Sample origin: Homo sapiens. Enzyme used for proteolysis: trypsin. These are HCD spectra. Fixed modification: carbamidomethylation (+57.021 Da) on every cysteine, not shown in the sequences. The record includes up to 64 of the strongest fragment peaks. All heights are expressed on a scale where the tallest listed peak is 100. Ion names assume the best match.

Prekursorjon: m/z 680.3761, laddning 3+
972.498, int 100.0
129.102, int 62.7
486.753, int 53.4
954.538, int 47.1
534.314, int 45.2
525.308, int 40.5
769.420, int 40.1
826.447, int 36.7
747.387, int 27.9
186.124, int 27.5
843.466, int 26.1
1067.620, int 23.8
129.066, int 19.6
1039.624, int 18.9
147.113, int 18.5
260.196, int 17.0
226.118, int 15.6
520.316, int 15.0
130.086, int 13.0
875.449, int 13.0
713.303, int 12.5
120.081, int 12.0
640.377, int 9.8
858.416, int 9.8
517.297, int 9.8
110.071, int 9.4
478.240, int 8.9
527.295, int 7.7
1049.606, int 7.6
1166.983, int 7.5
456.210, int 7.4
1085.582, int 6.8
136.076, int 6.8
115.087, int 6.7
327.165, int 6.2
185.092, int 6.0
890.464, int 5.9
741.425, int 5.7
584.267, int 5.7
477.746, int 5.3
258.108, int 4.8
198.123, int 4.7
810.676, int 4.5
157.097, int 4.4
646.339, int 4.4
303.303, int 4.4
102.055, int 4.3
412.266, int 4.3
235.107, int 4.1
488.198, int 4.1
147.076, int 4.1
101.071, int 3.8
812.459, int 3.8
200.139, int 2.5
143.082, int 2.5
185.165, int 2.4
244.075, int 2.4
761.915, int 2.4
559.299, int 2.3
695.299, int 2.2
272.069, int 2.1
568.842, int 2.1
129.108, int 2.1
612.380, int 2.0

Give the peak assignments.
y(1): 147.113
y(2): 260.196
y(4): 517.297
y(5): 646.339
y(6): 747.387
y(7): 875.449
y(8): 972.498
y(8)++: 486.753
y(9): 1085.582
b(2): 143.082
b(4): 412.266
b(5): 527.295
b(6): 640.377
b(7): 769.420
b(8): 826.447
b(9): 954.538
b(10): 1067.620
b(10)++: 534.314
b(14)++: 761.915
b(16)++: 890.464
y(1)-H2O: 129.102
y(1)-NH3: 130.086
y(7)-NH3: 858.416
y(8)-H2O++: 477.746
y(8)-NH3++: 478.240
b(4)-NH3++: 198.123
b(10)-H2O: 1049.606
b(10)-H2O++: 525.308
a(2): 115.087
a(6): 612.380
a(7): 741.425
a(10): 1039.624
GK internal: 186.124
PQ internal: 226.118
EQ internal: 258.108
PQT internal: 327.165
PQTE internal: 456.210
TEQE internal: 488.198
PQTEQ internal: 584.267
Q immonium: 101.071
E immonium: 102.055

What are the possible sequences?
AAIRDIEGKLPQTEQELK
Confidence in the match: 0.99

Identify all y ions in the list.
y1, y2, y4, y5, y6, y7, y8 and y9.